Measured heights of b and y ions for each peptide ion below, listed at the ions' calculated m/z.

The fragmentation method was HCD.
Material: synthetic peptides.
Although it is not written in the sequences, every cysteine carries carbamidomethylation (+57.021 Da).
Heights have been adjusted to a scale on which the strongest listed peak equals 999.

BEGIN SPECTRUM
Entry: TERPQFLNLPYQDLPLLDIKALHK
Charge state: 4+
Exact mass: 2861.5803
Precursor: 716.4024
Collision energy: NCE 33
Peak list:
147.113 [82] "y1"
231.098 [39] "b2"
284.172 [171] "y2"
298.698 [14] "y5^2+"
306.659 [55] "b5^2+"
355.240 [59] "y6^2+"
380.193 [187] "b6^2+"
383.245 [10] "y10^3+"
387.199 [132] "b3"
397.256 [55] "y3"
412.753 [19] "y7^2+"
436.735 [278] "b7^2+"
468.293 [131] "y4"
469.295 [69] "y8^2+"
493.756 [513] "b8^2+"
525.837 [19] "y9^2+"
550.298 [595] "b9^2+"
574.364 [296] "y10^2+"
588.673 [517] "y15^3+"
596.388 [118] "y5"
598.825 [15] "b10^2+"
612.310 [230] "b5"
626.368 [47] "y16^3+"
630.906 [120] "y11^2+"
688.419 [128] "y12^2+"
709.472 [157] "y6"
752.448 [216] "y13^2+"
759.378 [457] "b6"
801.899 [19] "b13^2+"
824.499 [195] "y7"
833.980 [238] "y14^2+"
872.462 [294] "b7"
882.506 [941] "y15^2+"
937.583 [97] "y8"
939.048 [56] "y16^2+"
986.505 [999] "b8"
996.070 [15] "y17^2+"
1050.667 [52] "y9"
1099.589 [424] "b9"
1147.720 [691] "y10"
1260.804 [79] "y11"
1359.706 [17] "b11"
1375.831 [92] "y12"
1503.889 [29] "y13"
END SPECTRUM

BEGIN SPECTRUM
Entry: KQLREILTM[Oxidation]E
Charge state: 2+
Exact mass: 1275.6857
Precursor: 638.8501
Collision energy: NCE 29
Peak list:
148.060 [694] "y1"
257.161 [50] "b2"
295.096 [995] "y2"
384.740 [99] "b6^2+"
396.144 [702] "y3"
441.282 [173] "b7^2+"
491.806 [401] "b8^2+"
509.228 [135] "y4"
526.346 [87] "b4"
565.324 [554] "b9^2+"
622.312 [41] "y5"
655.389 [106] "b5"
768.473 [436] "b6"
881.557 [999] "b7"
907.455 [72] "y7"
982.604 [456] "b8"
1020.539 [243] "y8"
1148.598 [251] "y9"
END SPECTRUM

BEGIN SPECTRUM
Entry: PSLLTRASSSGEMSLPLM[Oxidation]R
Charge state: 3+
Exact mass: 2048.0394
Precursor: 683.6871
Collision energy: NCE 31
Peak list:
175.119 [461] "y1"
185.092 [413] "b2"
266.649 [263] "y4^2+"
298.176 [155] "b3"
435.238 [78] "y3"
529.285 [82] "b11^2+"
532.291 [999] "y4"
593.807 [461] "b12^2+"
645.375 [205] "y5"
659.327 [130] "b13^2+"
668.409 [319] "b6"
702.843 [73] "b14^2+"
732.407 [500] "y6"
759.385 [164] "b15^2+"
819.901 [215] "y15^2+"
863.448 [322] "y7"
864.453 [143] "b17^2+"
876.443 [359] "y16^2+"
913.510 [103] "b9"
932.985 [435] "y17^2+"
976.501 [597] "y18^2+"
1000.542 [81] "b10"
1049.512 [69] "y9"
1057.564 [168] "b11"
1186.606 [368] "b12"
END SPECTRUM

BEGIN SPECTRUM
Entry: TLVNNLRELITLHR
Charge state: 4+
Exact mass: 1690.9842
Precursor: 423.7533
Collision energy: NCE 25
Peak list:
156.593 [9] "y2^2+"
175.119 [60] "y1"
213.135 [36] "y3^2+"
215.139 [353] "b2"
263.658 [134] "y4^2+"
312.178 [169] "y2"
314.207 [10] "b3"
320.200 [55] "y5^2+"
376.742 [12] "y6^2+"
406.243 [183] "b7^2+"
425.262 [206] "y3"
460.269 [149] "y11^3+"
470.764 [49] "b8^2+"
493.291 [801] "y12^3+"
519.314 [61] "y8^2+"
526.310 [636] "y4"
527.306 [201] "b9^2+"
530.986 [88] "y13^3+"
575.856 [126] "y9^2+"
632.878 [520] "y10^2+"
634.372 [15] "b11^2+"
639.394 [170] "y5"
689.899 [999] "y11^2+"
690.914 [268] "b12^2+"
739.434 [75] "y12^2+"
940.521 [29] "b8"
1053.605 [31] "b9"
END SPECTRUM